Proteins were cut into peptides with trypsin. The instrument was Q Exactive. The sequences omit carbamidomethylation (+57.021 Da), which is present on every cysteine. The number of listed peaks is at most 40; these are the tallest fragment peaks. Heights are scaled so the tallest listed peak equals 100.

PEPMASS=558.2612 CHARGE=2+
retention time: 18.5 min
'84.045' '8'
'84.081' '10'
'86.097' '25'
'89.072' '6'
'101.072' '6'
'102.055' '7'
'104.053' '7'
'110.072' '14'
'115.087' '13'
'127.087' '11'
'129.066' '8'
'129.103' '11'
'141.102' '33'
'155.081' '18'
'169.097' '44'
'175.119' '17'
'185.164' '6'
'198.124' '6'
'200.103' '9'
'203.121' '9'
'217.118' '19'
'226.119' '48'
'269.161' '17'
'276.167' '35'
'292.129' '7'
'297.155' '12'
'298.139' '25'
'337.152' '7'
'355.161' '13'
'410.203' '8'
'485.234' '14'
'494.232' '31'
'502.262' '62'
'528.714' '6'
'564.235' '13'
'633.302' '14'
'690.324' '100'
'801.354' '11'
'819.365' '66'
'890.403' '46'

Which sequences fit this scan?
AGPAEGMPETR
ID confidence: confident

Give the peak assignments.
690.324: y6 | 819.365: y7 | 502.262: y4 | 226.119: b3 | 890.403: y8 | 169.097: int(PA) | 276.167: y2 | 141.102: int(PA-CO) | 494.232: y9²⁺ | 298.139: int(PAE) | 155.081: int(GP) | 269.161: a4 | 175.119: y1 | 633.302: y5 | 485.234: y4-NH3 | 355.161: int(GPAE) | 297.155: b4 | 801.354: y7-H2O | 127.087: int(GP-CO) | 129.066: b2 | 84.045: immonium E-H2O | 102.055: immonium E | 337.152: y6-NH3²⁺ | 104.053: immonium M | 101.072: a2 | 198.124: a3